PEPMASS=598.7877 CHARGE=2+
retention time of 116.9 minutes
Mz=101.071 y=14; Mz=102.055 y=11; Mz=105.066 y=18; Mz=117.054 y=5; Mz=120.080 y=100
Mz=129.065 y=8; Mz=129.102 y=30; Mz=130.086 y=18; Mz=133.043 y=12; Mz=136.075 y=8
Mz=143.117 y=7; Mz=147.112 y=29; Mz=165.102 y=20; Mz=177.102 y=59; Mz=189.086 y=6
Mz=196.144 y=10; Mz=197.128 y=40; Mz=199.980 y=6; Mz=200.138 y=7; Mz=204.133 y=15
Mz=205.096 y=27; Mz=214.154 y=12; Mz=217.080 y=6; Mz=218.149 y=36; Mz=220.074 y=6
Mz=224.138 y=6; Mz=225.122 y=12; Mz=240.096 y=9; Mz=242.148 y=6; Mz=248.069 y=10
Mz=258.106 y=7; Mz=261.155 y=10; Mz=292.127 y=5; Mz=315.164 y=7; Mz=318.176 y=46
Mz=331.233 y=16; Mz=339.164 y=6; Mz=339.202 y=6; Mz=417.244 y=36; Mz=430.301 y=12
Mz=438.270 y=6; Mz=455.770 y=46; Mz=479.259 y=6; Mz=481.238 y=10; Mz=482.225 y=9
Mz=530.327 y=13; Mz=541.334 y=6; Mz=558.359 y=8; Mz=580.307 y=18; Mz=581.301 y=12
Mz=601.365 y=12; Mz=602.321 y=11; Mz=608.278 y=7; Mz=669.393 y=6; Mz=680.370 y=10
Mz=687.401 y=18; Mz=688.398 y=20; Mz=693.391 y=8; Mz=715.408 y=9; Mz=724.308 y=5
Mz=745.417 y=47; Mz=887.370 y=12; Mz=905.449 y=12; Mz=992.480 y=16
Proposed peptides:
1. GFSC[Carbamidomethyl]GSAIVGGGK	99%
Mods: carbamidomethylation on C4
Chemical formula: C50H81N15O17S
Calculated monoisotopic mass: 1195.5656 Da
Error: -3.9 ppm
Share of listed intensity explained: 51%
Bonds covered: 11 of 12
Measured neutral mass: 1195.561 Da
Order not shown by the fragments: G1-F2
Fragment ions: 120.080 (Imm-F), 129.102 (y1-H2O), 130.086 (y1-NH3), 133.043 (Imm-C(cam)), 147.112 (y1), 177.102 (a2), 204.133 (y2), 205.096 (b2), 220.074 (int SC[Carbamidomethyl]-CO), 248.069 (int SC[Carbamidomethyl]), 261.155 (y3), 292.127 (b3), 318.176 (y4), 417.244 (y5), 530.327 (y6), 601.365 (y7), 688.398 (y8), 745.417 (y9), 905.449 (y10), 992.480 (y11)

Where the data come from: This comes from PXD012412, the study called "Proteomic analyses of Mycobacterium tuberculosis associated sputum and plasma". Species listed for the study: Mycobacterium tuberculosis and Homo sapiens. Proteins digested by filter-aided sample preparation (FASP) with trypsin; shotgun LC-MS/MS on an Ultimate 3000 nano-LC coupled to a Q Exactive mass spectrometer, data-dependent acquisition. For digestion, trypsin was used. Run on Q Exactive, fragmented with HCD.